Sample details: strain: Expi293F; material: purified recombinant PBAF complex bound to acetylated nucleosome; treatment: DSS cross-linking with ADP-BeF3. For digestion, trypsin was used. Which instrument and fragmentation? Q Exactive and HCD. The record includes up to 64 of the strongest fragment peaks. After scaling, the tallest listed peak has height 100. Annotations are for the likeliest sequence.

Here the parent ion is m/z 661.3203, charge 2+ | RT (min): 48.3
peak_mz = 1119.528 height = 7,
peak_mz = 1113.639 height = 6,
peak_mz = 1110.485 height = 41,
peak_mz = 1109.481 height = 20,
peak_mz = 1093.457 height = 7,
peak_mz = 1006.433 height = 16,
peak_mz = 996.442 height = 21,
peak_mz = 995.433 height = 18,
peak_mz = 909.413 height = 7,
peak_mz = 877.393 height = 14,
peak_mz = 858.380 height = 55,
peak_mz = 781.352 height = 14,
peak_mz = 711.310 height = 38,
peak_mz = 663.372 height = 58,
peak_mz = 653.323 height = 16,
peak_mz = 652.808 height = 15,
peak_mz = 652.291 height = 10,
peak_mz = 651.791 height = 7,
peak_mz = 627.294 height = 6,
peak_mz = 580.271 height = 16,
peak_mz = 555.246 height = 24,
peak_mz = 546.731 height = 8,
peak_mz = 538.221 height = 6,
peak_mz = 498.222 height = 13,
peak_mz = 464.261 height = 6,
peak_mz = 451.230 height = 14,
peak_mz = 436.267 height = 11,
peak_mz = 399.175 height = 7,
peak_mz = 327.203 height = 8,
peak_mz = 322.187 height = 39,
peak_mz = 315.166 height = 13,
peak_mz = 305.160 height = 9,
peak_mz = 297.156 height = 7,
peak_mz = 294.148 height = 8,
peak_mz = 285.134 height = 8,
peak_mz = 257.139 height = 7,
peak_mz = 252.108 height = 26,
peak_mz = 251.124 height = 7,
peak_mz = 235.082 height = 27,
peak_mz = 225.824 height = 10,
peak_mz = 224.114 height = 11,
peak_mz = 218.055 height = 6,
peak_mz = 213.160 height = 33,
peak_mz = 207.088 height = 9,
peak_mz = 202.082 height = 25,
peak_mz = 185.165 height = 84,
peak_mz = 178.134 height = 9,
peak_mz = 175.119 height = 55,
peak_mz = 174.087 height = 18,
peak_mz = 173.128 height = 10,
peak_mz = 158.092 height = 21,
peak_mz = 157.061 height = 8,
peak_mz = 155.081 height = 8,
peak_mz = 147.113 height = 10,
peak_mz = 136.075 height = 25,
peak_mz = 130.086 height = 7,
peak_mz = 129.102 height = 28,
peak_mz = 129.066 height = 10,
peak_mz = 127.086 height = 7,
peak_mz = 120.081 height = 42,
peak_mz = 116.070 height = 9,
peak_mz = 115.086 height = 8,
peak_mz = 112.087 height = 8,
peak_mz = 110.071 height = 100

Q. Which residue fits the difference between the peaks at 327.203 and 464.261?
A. Measured gap 137.058 versus residue mass 137.059: a match to histidine (H).

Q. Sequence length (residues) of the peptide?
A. Residues: 10.

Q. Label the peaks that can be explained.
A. 175.119 -> y1 +R, 322.187 -> y2 +F, 451.230 -> y3 +E, 580.271 -> y4 +E, 711.310 -> y5 +M, 858.380 -> y6 +F, 995.433 -> y7 +H, 498.222 -> y7^2, 1109.481 -> y8 +N, 555.246 -> y8^2, 213.160 -> b2 +LV, 327.203 -> b3 +N, 464.261 -> b4 +H, 158.092 -> y1-NH3, 305.160 -> y2-NH3, 546.731 -> y8-NH3^2, 185.165 -> a2, 436.267 -> a4, 652.808 -> parent-NH3^2, 224.114 -> NH-CO internal, 252.108 -> NH internal, 257.139 -> HF-CO internal, 285.134 -> HF internal, 399.175 -> NHF internal, 110.071 -> imm(H), 112.087 -> imm(R-NH3), 120.081 -> imm(F), 996.442 -> y7+i

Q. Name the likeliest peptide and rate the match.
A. LVNHFMEEFR
Match probability: 99%

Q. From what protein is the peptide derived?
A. Heat shock 70 kDa protein 6 (HSPA6, P17066), residues 239 to 248 (shared; other genes: 1).